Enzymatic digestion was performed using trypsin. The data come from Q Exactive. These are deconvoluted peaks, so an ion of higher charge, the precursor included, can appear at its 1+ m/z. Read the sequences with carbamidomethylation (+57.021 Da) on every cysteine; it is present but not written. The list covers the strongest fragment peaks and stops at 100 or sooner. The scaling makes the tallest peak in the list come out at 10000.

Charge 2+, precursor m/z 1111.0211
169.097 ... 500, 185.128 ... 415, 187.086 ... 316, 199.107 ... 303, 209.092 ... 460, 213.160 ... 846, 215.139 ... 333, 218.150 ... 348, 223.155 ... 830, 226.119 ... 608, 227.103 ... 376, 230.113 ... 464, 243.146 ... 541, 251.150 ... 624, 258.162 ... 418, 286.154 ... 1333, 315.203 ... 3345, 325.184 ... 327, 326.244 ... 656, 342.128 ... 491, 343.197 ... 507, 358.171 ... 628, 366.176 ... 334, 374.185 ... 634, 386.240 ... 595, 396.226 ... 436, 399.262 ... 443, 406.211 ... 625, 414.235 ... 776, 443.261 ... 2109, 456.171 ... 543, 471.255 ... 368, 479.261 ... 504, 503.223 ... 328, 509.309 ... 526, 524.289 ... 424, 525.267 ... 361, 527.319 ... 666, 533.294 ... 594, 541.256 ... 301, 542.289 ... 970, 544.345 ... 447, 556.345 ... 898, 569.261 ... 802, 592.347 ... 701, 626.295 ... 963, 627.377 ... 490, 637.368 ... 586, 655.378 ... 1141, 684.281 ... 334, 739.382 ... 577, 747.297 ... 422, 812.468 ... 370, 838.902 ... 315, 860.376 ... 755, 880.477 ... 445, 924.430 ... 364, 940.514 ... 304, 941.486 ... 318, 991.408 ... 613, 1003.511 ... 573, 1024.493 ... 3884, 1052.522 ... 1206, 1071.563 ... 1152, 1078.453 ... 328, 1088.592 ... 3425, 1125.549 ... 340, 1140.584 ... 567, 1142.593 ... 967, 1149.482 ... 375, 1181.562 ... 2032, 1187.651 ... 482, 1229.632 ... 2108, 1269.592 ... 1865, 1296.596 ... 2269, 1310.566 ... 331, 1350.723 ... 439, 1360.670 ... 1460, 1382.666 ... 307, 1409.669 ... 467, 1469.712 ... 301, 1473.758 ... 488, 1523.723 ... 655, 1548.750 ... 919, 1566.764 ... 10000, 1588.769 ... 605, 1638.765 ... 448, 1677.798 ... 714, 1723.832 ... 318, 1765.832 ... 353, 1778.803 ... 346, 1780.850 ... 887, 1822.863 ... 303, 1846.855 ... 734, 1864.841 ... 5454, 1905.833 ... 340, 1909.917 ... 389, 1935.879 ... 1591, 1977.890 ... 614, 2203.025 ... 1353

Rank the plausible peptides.
VWAPEDNIDEGDYALSEAVK
Conf.: 99%
Other possibilities: none found

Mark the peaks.
258.162: a2, 286.154: b2, 342.128: internal-PED, 456.171: internal-PEDN, 533.294: y5, 684.281: internal-PEDNID, 880.477: y8, 1052.522: y10, 1181.562: y11, 1296.596: y12, 1409.669: y13, 1523.723: y14, 1638.765: y15, 1846.855: y17-H2O, 1864.841: y17, 1935.879: y18
Likely interfering peptide: NKMEEDLMSAMQNAAIGAPAK, 2+, precursor 1110.53. Ions: 218.150: y2, 243.146: b2, 315.203: y3, 374.185: b3, 386.240: y4, 443.261: y5, 556.345: y6, 627.377: y7, 747.297: b6, 860.376: b7, 940.514: y10, 1071.563: y11, 1078.453: b9, 1142.593: y12, 1229.632: y13, 1360.670: y14, 1473.758: y15